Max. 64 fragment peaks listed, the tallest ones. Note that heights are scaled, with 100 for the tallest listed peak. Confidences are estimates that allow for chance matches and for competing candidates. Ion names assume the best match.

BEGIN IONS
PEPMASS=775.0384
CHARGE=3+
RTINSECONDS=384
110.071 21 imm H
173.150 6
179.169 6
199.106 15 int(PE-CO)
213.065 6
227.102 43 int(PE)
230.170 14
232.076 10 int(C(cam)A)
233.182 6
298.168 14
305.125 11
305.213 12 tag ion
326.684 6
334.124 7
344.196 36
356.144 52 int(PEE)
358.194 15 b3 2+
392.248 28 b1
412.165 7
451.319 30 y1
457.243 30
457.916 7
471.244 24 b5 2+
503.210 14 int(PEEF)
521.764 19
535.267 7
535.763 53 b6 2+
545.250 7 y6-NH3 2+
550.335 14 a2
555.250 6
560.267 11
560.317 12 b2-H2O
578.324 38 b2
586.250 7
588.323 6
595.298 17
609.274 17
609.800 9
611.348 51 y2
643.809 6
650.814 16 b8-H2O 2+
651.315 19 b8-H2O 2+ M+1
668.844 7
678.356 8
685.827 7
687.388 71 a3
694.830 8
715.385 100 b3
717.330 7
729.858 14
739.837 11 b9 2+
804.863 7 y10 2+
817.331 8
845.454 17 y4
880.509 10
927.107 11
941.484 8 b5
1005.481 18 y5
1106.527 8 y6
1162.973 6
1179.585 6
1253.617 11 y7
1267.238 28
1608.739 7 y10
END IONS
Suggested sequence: (tmtpro)-SWHPEEFTC(cam)AYC(cam)K(tmtpro)
Certainty: very strong, 99%
Calculated monoisotopic mass: 2322.1059 Da | Precursor mass error: -5.4 ppm | Backbone bonds with an ion: 10 of 12 | Organism: Homo sapiens | Residues the ladder does not order: P4-E5, A10-Y11

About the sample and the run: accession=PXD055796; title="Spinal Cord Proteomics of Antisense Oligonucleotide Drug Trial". This sample is of Homo sapiens origin. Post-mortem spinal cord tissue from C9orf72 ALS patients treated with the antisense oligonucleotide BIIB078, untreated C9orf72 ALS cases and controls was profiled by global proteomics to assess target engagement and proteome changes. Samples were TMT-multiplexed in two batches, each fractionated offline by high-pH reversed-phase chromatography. Recorded for this sample: run type: fraction series; material: spinal cord tissue; extract: high-pH reversed-phase peptide fraction; fraction: 87. Digestion enzyme: trypsin. Instrument: Orbitrap Astral (fragmentation by HCD).